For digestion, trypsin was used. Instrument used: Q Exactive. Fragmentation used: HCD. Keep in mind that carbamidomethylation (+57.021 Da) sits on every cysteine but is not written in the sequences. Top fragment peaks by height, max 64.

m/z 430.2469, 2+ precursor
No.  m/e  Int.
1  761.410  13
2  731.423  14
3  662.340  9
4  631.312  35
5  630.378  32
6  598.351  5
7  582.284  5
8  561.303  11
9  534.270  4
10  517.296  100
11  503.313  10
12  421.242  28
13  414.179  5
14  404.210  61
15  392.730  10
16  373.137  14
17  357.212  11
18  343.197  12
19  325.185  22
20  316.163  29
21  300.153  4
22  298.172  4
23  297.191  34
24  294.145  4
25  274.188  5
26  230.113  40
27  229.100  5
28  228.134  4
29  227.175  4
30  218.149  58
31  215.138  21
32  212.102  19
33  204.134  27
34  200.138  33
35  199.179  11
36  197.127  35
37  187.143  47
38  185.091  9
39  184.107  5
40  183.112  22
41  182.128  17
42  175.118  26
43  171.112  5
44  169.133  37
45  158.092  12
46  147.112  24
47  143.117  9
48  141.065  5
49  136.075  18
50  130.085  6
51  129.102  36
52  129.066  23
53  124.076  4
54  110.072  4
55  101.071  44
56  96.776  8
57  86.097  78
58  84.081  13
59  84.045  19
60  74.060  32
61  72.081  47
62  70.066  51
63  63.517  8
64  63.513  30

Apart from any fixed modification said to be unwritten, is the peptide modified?
No.

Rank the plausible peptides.
1) GATLIGEAK [0.99]

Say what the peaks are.
y5 = 517.296 | L/I immonium = 86.097 | y4 = 404.210 | y2 = 218.149 | int(TL-CO) = 187.143 | a2 = 101.071 | b3 = 230.113 | y1-H2O = 129.102 | int(TL-H2O) = 197.127 | y2-H2O = 200.138 | T immonium = 74.060 | y6 = 630.378 | prec-H2O++ = 421.242 | y1 = 147.112 | b2 = 129.066 | b4-H2O = 325.185 | int(TL) = 215.138 | b3-H2O = 212.102 | E-H2O immonium = 84.045 | y7 = 731.423 | K-NH3 immonium = 84.081 | b4 = 343.197 | y7-H2O++ = 357.212 | int(LI-CO) = 199.179 | y8-H2O++ = 392.730 | int(IG-CO) = 143.117 | y1-NH3 = 130.085 | int(IG) = 171.112 | int(LI) = 227.175 | int(IGE) = 300.153

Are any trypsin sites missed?
The peptide contains none.

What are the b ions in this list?
b2, b3 and b4.

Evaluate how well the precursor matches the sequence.
Calculated m/z: 430.2478; error: -2.1 ppm.